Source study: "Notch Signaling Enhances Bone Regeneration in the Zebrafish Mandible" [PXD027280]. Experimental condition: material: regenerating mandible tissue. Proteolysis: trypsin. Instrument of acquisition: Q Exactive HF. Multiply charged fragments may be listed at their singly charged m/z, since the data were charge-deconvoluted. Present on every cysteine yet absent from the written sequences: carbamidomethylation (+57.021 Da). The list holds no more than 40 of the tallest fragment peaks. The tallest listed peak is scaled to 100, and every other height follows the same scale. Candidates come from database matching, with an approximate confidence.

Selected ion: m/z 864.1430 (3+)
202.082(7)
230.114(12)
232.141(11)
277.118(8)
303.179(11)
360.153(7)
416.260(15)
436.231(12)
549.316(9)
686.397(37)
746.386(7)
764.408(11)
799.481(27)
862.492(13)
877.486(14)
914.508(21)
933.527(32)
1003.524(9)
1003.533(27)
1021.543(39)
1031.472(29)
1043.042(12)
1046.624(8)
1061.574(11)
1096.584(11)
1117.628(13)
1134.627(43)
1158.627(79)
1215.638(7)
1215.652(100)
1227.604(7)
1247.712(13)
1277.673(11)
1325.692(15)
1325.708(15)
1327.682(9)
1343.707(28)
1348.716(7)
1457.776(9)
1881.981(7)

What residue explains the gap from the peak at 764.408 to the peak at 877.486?
The distance between the peaks is 113.078, which fits the residue mass of leucine or isoleucine (L/I), 113.084.

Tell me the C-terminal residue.
Arginine (R).

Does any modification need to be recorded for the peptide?
Modifications to report: none.

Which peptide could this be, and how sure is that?
NIHAINTLSGILQGPFDLGNVLAGR (confident)

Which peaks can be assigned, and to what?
{"232.141": "y2", "303.179": "y3", "416.260": "y4", "686.397": "y7", "799.481": "y8", "914.508": "y9", "1061.574": "y10", "1158.627": "y11", "1215.652": "y12", "1343.707": "y13", "436.231": "b4", "549.316": "b5", "764.408": "b7", "877.486": "b8", "1021.543": "b10", "1134.627": "b11", "1247.712": "b12", "1325.692": "y13-H2O", "1003.533": "b10-H2O", "360.153": "PFD internal"}

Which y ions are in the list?
y2, y3, y4, y7, y8, y9, y10, y11, y12 and y13.